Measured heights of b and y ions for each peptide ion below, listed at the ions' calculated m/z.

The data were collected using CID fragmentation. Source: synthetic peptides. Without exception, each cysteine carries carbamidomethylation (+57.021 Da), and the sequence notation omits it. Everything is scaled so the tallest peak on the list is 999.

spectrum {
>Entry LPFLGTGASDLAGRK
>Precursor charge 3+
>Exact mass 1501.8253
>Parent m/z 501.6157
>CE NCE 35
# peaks
[147.113,2] [y1]
[152.111,1] [y2^2]
[211.144,52] [b2]
[216.140,5] [y4^2]
[272.682,53] [y5^2]
[303.214,7] [y2]
[330.195,10] [y6^2]
[358.213,86] [b3]
[360.235,40] [y3]
[373.711,12] [y7^2]
[409.230,10] [y8^2]
[431.272,121] [y4]
[437.741,44] [y9^2]
[471.297,59] [b4]
[488.265,41] [y10^2]
[516.775,534] [y11^2]
[528.318,9] [b5]
[544.357,37] [y5]
[573.317,228] [y12^2]
[629.366,14] [b6]
[646.852,999] [y13^2]
[659.383,51] [y6]
[678.867,17] [b14^2]
[686.387,28] [b7]
[695.378,552] [y14^2]
[746.416,14] [y7]
[757.424,8] [b8]
[817.453,6] [y8]
[844.456,2] [b9]
[874.474,5] [y9]
[959.483,43] [b10]
[975.522,1] [y10]
[1032.543,5] [y11]
[1072.567,4] [b11]
[1143.604,1] [b12]
[1145.627,1] [y12]
}

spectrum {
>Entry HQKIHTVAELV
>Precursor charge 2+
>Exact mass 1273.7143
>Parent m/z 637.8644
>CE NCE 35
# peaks
[231.170,12] [y2]
[266.125,34] [b2]
[360.213,12] [y3]
[373.209,6] [b6^2]
[394.220,11] [b3]
[422.743,34] [b7^2]
[431.250,22] [y4]
[441.258,7] [y8^2]
[458.262,50] [b8^2]
[505.306,48] [y9^2]
[507.304,51] [b4]
[522.783,338] [b9^2]
[530.318,35] [y5]
[569.335,60] [y10^2]
[579.325,999] [b10^2]
[631.366,6] [y6]
[644.363,9] [b5]
[745.410,15] [b6]
[768.425,30] [y7]
[844.479,71] [b7]
[881.509,21] [y8]
[915.516,45] [b8]
[1009.604,61] [y9]
[1044.558,21] [b9]
[1137.663,15] [y10]
[1157.643,3] [b10]
}

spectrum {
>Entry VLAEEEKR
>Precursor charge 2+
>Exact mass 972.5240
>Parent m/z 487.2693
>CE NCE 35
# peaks
[175.119,109] [y1]
[213.160,183] [b2]
[284.197,59] [b3]
[303.214,366] [y2]
[381.193,653] [y6^2]
[400.213,25] [b7^2]
[413.239,36] [b4]
[432.257,36] [y3]
[437.735,360] [y7^2]
[542.282,30] [b5]
[561.299,195] [y4]
[671.325,155] [b6]
[690.342,188] [y5]
[761.379,999] [y6]
[799.420,11] [b7]
[874.463,11] [y7]
}

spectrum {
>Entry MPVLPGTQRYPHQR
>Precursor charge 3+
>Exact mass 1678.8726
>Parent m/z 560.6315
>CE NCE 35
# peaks
[175.119,7] [y1]
[229.101,19] [b2]
[269.148,1] [y4^2]
[303.178,1] [y2]
[328.169,111] [b3]
[350.680,1] [y5^2]
[428.730,3] [y6^2]
[440.236,2] [y3]
[441.253,93] [b4]
[490.771,7] [b9^2]
[492.760,5] [y7^2]
[537.289,13] [y4]
[538.306,14] [b5]
[543.284,29] [y8^2]
[571.794,23] [y9^2]
[572.303,23] [b10^2]
[595.327,2] [b6]
[620.321,999] [y10^2]
[620.829,999] [b11^2]
[676.863,330] [y11^2]
[689.358,2] [b12^2]
[696.375,1] [b7]
[700.353,10] [y5]
[726.397,488] [y12^2]
[753.388,13] [b13^2]
[774.923,955] [y13^2]
[824.433,1] [b8]
[984.512,1] [y7]
[1085.560,1] [y8]
[1143.598,1] [b10]
}

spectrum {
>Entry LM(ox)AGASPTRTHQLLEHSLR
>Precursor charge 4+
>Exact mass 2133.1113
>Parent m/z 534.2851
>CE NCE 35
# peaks
[171.436,6] [y4^3]
[175.119,4] [y1]
[214.450,1] [y5^3]
[252.145,1] [y6^3]
[256.651,5] [y4^2]
[261.127,42] [b2]
[288.203,5] [y2]
[289.840,1] [y7^3]
[321.172,2] [y5^2]
[332.164,16] [b3]
[375.235,11] [y3]
[377.714,5] [y6^2]
[378.212,2] [y9^3]
[389.185,3] [b4]
[411.895,2] [y10^3]
[423.212,20] [b12^3]
[434.256,11] [y7^2]
[460.222,7] [b5]
[460.907,35] [b13^3]
[463.928,4] [y11^3]
[498.285,12] [y8^2]
[498.601,25] [b14^3]
[501.755,13] [b10^2]
[512.294,31] [y4]
[541.615,1] [b15^3]
[547.254,8] [b6]
[558.973,33] [y14^3]
[566.815,6] [y9^2]
[570.285,8] [b11^2]
[582.652,31] [y15^3]
[587.302,5] [b16^3]
[601.659,187] [y16^3]
[616.312,3] [b17^3]
[617.339,15] [y10^2]
[625.338,999] [y17^3]
[634.314,15] [b12^2]
[641.337,29] [y5]
[644.307,4] [b7]
[654.007,5] [b18^3]
[674.350,129] [y18^3]
[745.355,4] [b8]
[747.398,7] [b14^2]
[754.421,16] [y6]
[794.439,25] [y13^2]
[811.920,3] [b15^2]
[867.505,8] [y7]
[873.474,3] [y15^2]
[880.449,4] [b16^2]
[901.985,3] [y16^2]
[937.503,1] [y17^2]
[980.507,1] [b18^2]
[995.563,4] [y8]
[1132.622,1] [y9]
[1233.670,1] [y10]
}

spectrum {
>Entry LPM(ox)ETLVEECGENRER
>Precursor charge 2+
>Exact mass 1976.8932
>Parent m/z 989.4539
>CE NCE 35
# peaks
[304.162,16] [y2]
[358.180,10] [b3]
[460.263,123] [y3]
[487.222,43] [b4]
[525.225,83] [y8^2]
[574.306,527] [y4]
[588.270,155] [b5]
[589.746,67] [y9^2]
[639.281,69] [y10^2]
[701.354,194] [b6]
[703.348,109] [y5]
[746.346,999] [y12^2]
[760.370,247] [y6]
[800.422,160] [b7]
[810.868,508] [y13^2]
[837.877,77] [b14^2]
[884.385,800] [y14^2]
[902.398,365] [b15^2]
[920.400,699] [y7]
[929.465,250] [b8]
[932.912,138] [y15^2]
[1049.443,411] [y8]
[1058.507,147] [b9]
[1178.485,71] [y9]
[1218.538,48] [b10]
[1275.560,24] [b11]
[1277.554,65] [y10]
[1390.638,33] [y11]
[1404.602,257] [b12]
[1491.686,38] [y12]
[1518.645,5] [b13]
[1620.728,18] [y13]
[1674.746,42] [b14]
[1803.789,235] [b15]
}

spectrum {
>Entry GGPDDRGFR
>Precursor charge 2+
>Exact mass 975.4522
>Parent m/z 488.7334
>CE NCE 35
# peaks
[175.119,71] [y1]
[212.103,8] [b3]
[268.159,683] [y4^2]
[322.187,24] [y2]
[325.672,999] [y5^2]
[327.130,28] [b4]
[328.143,34] [b7^2]
[379.209,157] [y3]
[383.186,10] [y6^2]
[401.678,127] [b8^2]
[431.712,141] [y7^2]
[442.157,61] [b5]
[460.223,52] [y8^2]
[535.310,98] [y4]
[598.258,43] [b6]
[650.337,21] [y5]
[655.279,17] [b7]
[765.364,15] [y6]
[802.348,133] [b8]
[862.417,23] [y7]
}

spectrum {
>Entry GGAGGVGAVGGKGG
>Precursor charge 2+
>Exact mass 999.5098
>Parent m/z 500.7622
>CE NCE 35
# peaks
[186.087,36] [b3]
[243.109,89] [b4]
[261.156,33] [y3]
[273.156,1] [y7^2]
[300.130,48] [b5]
[318.177,111] [y4]
[375.199,511] [y5]
[379.711,3] [y10^2]
[399.199,395] [b6]
[408.222,29] [y11^2]
[434.735,198] [b12^2]
[443.741,80] [y12^2]
[456.220,53] [b7]
[463.246,143] [b13^2]
[472.251,21] [y13^2]
[474.267,300] [y6]
[527.257,92] [b8]
[545.304,107] [y7]
[602.326,999] [y8]
[626.326,299] [b9]
[683.347,123] [b10]
[701.394,99] [y9]
[740.369,67] [b11]
[758.416,90] [y10]
[815.437,94] [y11]
[868.464,117] [b12]
[886.474,6] [y12]
}

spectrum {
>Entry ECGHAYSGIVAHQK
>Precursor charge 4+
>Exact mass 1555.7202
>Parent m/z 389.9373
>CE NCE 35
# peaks
[138.082,1] [y3^3]
[138.089,1] [y2^2]
[147.113,3] [y1]
[232.478,2] [y6^3]
[242.137,11] [y4^2]
[242.584,11] [b4^2]
[251.485,6] [y7^3]
[275.171,10] [y2]
[278.103,2] [b5^2]
[280.496,55] [y8^3]
[290.081,3] [b2]
[291.672,28] [y5^2]
[334.850,12] [y9^3]
[347.102,3] [b3]
[348.214,23] [y6^2]
[358.529,32] [y10^3]
[376.724,156] [y7^2]
[403.150,1] [b7^2]
[404.216,41] [y11^3]
[412.230,25] [y3]
[423.223,999] [y12^3]
[428.193,6] [b12^3]
[431.661,5] [b8^2]
[470.879,20] [b13^3]
[476.566,38] [y13^3]
[483.267,46] [y4]
[484.161,20] [b4]
[488.203,12] [b9^2]
[501.772,20] [y9^2]
[537.291,76] [y10^2]
[555.198,1] [b5]
[573.256,5] [b11^2]
[582.336,26] [y5]
[634.331,1] [y12^2]
[641.785,1] [b12^2]
[695.420,1] [y6]
[705.815,1] [b13^2]
[718.261,1] [b6]
[752.441,1] [y7]
[839.473,1] [y8]
[862.315,1] [b8]
[975.399,1] [b9]
[1002.537,1] [y9]
}

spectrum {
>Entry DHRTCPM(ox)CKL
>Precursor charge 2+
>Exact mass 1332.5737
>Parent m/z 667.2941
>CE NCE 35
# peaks
[253.093,6] [b2]
[409.194,12] [b3]
[420.228,19] [y3]
[463.201,3] [y7^2]
[510.242,3] [b4]
[567.263,2] [y4]
[601.747,153] [b9^2]
[609.781,999] [y9^2]
[670.273,1] [b5]
[824.346,14] [y6]
[914.361,25] [b7]
[925.394,18] [y7]
[1081.495,2] [y8]
}

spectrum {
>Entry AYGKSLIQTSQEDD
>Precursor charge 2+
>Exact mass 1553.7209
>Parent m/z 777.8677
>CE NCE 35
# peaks
[235.108,22] [b2]
[249.072,18] [y2]
[292.129,56] [b3]
[367.216,9] [b7^2]
[378.114,57] [y3]
[420.224,92] [b4]
[431.245,3] [b8^2]
[506.173,70] [y4]
[507.256,42] [b5]
[525.285,14] [b10^2]
[589.314,18] [b11^2]
[593.205,204] [y5]
[620.340,269] [b6]
[653.836,180] [b12^2]
[660.818,246] [y12^2]
[694.253,460] [y6]
[711.349,365] [b13^2]
[733.424,999] [b7]
[742.349,41] [y13^2]
[822.311,680] [y7]
[861.483,455] [b8]
[935.395,276] [y8]
[962.531,300] [b9]
[1048.479,21] [y9]
[1049.563,150] [b10]
[1135.511,170] [y10]
[1177.621,142] [b11]
[1263.606,156] [y11]
[1306.664,26] [b12]
[1320.628,101] [y12]
[1483.691,1] [y13]
}